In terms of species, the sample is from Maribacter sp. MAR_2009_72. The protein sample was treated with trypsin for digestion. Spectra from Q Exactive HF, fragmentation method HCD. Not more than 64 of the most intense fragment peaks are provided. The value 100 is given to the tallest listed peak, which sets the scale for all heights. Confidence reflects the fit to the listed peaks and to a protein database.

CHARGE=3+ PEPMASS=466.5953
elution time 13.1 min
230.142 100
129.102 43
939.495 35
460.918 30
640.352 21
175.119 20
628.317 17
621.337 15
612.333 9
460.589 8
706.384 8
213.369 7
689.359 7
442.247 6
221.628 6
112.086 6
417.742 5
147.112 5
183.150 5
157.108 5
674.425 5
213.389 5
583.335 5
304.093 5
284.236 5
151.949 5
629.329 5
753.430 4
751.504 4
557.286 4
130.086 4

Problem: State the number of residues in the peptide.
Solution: 12 residues long.

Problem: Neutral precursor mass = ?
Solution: First m/z − 1.00728, then × 3: 1396.764 Da.

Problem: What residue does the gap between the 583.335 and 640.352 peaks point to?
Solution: The difference is 57.017, which corresponds to glycine (G), residue mass 57.021.

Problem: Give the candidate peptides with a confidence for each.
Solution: RLQGQGIADQRR, probability 99%

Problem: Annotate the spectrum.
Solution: y3^2 230.142, b9 939.495, prec-NH3^3 460.918, b6 640.352, y1 175.119, y5-NH3 628.317, y11^2 621.337, b11^2 612.333, prec-H2O^3 460.589, y3-NH3 442.247, y3-NH3^2 221.628, R-NH3 immonium 112.086, y1-H2O 157.108, b5 583.335, b7 753.430

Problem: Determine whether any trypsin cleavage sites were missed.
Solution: Yes: after R1 and R11 (2 in all).

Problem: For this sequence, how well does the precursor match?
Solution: That is an error of -0.5 ppm, since the calculated m/z is 466.5955.

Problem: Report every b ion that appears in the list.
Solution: b5, b6, b7, b9 and b11.